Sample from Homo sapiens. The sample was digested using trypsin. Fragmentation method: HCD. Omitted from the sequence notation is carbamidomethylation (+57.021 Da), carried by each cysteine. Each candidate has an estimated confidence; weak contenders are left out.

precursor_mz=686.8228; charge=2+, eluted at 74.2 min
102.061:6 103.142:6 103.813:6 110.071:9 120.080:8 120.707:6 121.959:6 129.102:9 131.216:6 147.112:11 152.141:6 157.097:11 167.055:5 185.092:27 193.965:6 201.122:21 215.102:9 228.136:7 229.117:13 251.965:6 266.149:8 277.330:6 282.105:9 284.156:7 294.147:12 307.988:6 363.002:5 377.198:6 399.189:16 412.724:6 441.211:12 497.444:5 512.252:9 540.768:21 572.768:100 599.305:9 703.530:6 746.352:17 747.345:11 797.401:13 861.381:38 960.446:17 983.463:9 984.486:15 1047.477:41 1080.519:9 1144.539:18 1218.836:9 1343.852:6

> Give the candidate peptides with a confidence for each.
LDPSVDFSAFM[Oxidation]K
Posterior probability: 99%

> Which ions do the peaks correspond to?
147.112 [y_1 +K], 294.147 [y_2 +M[Oxidation]], 441.211 [y_3 +F], 512.252 [y_4 +A], 746.352 [y_6 +FS], 861.381 [y_7 +D], 960.446 [y_8 +V], 1047.477 [y_9 +S], 1144.539 [y_10 +P], 572.768 [y_10(2+)], 229.117 [b_2 +LD], 129.102 [y_1-H2O], 540.768 [y_10-CH4SO(2+)], 201.122 [a_2], 157.097 [internal-PS-CO], 185.092 [internal-PS], 215.102 [internal-VD], 399.189 [internal-DPSV], 120.080 [imm F]